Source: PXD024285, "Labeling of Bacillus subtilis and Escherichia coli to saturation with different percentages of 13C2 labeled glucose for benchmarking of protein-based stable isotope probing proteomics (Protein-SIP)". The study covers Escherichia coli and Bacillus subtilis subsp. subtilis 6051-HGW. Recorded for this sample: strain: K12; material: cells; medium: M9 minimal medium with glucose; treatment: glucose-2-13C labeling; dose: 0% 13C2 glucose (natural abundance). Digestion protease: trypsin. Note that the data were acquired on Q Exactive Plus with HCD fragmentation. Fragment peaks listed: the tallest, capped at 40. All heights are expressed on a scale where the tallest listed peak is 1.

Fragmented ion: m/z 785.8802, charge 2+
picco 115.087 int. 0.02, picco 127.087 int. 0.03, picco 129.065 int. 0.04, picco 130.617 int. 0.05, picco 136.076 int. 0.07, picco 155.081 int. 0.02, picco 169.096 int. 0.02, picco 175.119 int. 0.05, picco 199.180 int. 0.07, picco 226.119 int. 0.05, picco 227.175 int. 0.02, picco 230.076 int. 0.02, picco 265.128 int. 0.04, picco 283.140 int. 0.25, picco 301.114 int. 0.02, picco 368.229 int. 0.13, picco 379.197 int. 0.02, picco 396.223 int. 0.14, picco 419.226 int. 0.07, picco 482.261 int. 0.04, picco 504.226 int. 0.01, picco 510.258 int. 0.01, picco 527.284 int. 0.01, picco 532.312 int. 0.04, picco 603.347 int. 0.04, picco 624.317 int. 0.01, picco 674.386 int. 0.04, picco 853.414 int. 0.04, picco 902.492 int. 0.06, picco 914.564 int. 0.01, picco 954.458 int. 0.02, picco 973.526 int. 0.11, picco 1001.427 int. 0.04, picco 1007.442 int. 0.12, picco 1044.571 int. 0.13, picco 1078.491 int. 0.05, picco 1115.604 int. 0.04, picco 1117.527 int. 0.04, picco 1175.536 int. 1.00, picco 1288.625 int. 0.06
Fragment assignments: 175.119 y1 | 1007.442 y8 | 504.226 y8 2+ | 1078.491 y9 | 1175.536 y10 | 1288.625 y11 | 155.081 b2 | 283.140 b3 | 396.223 b4 | 265.128 b3-H2O | 379.197 b4-NH3 | 127.087 a2 | 368.229 a4 | 169.096 int. PA | 226.119 int. PQ | 624.317 int. PAPNML
ID: GPQLPAPNMLMMDR
Posterior probability: 90%
Theoretical neutral mass: 1569.7466 Da; Mass error: -0.5 ppm; Cleavages seen: 6 of 13; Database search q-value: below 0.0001; Residues the ladder does not order: G1-P2, P7-D13